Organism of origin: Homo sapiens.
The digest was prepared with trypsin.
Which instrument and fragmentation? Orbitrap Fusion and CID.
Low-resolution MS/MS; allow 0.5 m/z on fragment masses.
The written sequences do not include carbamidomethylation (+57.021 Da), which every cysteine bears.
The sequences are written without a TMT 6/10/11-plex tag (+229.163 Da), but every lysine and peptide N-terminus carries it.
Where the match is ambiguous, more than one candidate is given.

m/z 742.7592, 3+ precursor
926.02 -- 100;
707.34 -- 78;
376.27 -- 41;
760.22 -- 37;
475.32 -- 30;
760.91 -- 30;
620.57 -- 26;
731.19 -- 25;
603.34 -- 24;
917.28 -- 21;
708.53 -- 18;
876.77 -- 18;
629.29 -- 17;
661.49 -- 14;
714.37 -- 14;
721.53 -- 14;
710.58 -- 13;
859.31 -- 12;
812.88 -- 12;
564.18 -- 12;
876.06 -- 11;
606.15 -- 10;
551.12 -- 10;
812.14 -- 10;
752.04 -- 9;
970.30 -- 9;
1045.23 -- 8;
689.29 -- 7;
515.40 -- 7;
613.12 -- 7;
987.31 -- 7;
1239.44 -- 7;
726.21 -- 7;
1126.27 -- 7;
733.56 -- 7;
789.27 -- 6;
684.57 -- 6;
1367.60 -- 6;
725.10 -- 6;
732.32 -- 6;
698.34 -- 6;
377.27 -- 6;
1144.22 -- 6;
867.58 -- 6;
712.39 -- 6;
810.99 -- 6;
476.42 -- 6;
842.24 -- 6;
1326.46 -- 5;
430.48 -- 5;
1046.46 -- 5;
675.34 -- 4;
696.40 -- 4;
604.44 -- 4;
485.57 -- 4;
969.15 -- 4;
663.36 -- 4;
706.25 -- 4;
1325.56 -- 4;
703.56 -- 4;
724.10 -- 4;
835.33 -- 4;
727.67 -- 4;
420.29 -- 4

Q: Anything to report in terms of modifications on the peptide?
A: No, there is none to report.

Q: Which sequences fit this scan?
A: QTFTPPPQLQQQQVK, 0.99

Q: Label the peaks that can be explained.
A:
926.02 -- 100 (b14++);
707.34 -- 78 (b4+);
376.27 -- 41 (y1+);
760.22 -- 37 (y11++);
475.32 -- 30 (y2+);
760.91 -- 30 (?);
620.57 -- 26 (b9++);
731.19 -- 25 (?);
603.34 -- 24 (y3+);
917.28 -- 21 (?);
708.53 -- 18 (b4+ M+1);
876.77 -- 18 (b13++);
629.29 -- 17 (?);
661.49 -- 14 (?);
714.37 -- 14 (y4-NH3+);
721.53 -- 14 (?);
710.58 -- 13 (?);
859.31 -- 12 (?);
812.88 -- 12 (b12++);
564.18 -- 12 (b8++);
876.06 -- 11 (?);
606.15 -- 10 (?);
551.12 -- 10 (y7++);
812.14 -- 10 (?);
752.04 -- 9 (y11-NH3++);
970.30 -- 9 (?);
1045.23 -- 8 (?);
689.29 -- 7 (b4-H2O+);
515.40 -- 7 (?);
613.12 -- 7 (?);
987.31 -- 7 (?);
1239.44 -- 7 (?);
726.21 -- 7 (?);
1126.27 -- 7 (?);
733.56 -- 7 (?);
789.27 -- 6 (?);
684.57 -- 6 (b10++);
1367.60 -- 6 (b10+);
725.10 -- 6 (?);
732.32 -- 6 (?);
698.34 -- 6 (?);
377.27 -- 6 (y1+ M+1);
1144.22 -- 6 (?);
867.58 -- 6 (?);
712.39 -- 6 (?);
810.99 -- 6 (y12++);
476.42 -- 6 (y2+ M+1);
842.24 -- 6 (?);
1326.46 -- 5 (?);
430.48 -- 5 (?);
1046.46 -- 5 (?);
675.34 -- 4 (b10-H2O++);
696.40 -- 4 (?);
604.44 -- 4 (y3+ M+1);
485.57 -- 4 (?);
969.15 -- 4 (?);
663.36 -- 4 (y9++);
706.25 -- 4 (?);
1325.56 -- 4 (?);
703.56 -- 4 (?);
724.10 -- 4 (?);
835.33 -- 4 (?);
727.67 -- 4 (?);
420.29 -- 4 (?)

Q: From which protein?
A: Small proline-rich protein 3 (SPRR3, Q9UBC9), residues 8 to 22.

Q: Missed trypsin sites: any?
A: None.